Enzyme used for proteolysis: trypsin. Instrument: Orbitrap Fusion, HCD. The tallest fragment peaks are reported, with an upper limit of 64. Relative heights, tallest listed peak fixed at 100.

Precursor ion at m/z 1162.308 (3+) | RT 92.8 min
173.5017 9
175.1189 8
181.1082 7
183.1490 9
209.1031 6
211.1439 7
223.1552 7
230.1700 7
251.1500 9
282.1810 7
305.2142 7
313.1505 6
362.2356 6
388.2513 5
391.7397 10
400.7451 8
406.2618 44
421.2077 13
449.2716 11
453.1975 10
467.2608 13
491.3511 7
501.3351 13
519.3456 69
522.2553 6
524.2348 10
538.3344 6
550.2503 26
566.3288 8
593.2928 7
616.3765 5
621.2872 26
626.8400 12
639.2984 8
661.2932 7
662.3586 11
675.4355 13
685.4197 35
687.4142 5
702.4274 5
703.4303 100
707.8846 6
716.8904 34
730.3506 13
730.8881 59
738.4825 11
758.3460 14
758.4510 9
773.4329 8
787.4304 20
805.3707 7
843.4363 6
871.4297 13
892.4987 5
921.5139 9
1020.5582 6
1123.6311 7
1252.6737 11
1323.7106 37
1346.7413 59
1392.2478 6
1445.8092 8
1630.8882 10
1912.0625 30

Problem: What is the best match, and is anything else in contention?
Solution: [TMTpro]-TLPSPPPEEAHLPLAGQVPSQLYAASLLQR
Posterior probability: 99%

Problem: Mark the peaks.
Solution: 175.1189 is y1+ | 181.1082 is internal-AH-CO | 183.1490 is internal-LP-CO | 209.1031 is internal-AH | 211.1439 is internal-LP | 223.1552 is internal-HL-CO | 251.1500 is internal-HL | 282.1810 is internal-PLA | 305.2142 is tag ion | 313.1505 is internal-PSQ | 406.2618 is b1+ | 421.2077 is internal-PPPE | 453.1975 is internal-PPEE | 467.2608 is internal-PLAGQ | 491.3511 is a2+ | 501.3351 is b2-H2O+ | 519.3456 is b2+ | 524.2348 is internal-PPEEA | 550.2503 is internal-PPPEE | 566.3288 is internal-PLAGQV | 616.3765 is y5+ | 621.2872 is internal-PPPEEA | 661.2932 is internal-PPEEAH | 675.4355 is a4+ | 685.4197 is b4-H2O+ | 687.4142 is y6+ | 703.4303 is b4+ | 730.8881 is b11++ | 758.4510 is y7+ | 787.4304 is b12++ | 892.4987 is b14++ | 921.5139 is y8+ | 1020.5582 is b17++ | 1123.6311 is b8+ | 1252.6737 is b9+ | 1323.7106 is b10+ | 1346.7413 is y12+ | 1445.8092 is y13+ | 1630.8882 is y15+ | 1912.0625 is b16+

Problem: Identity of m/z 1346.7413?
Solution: The peak at m/z 1346.7413 is assigned to y12+, which represents the last 12 residues (PSQLYAASLLQR), charge 1+.

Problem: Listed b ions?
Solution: b1, b2, b4, b8, b9, b10, b11, b12, b14, b16 and b17.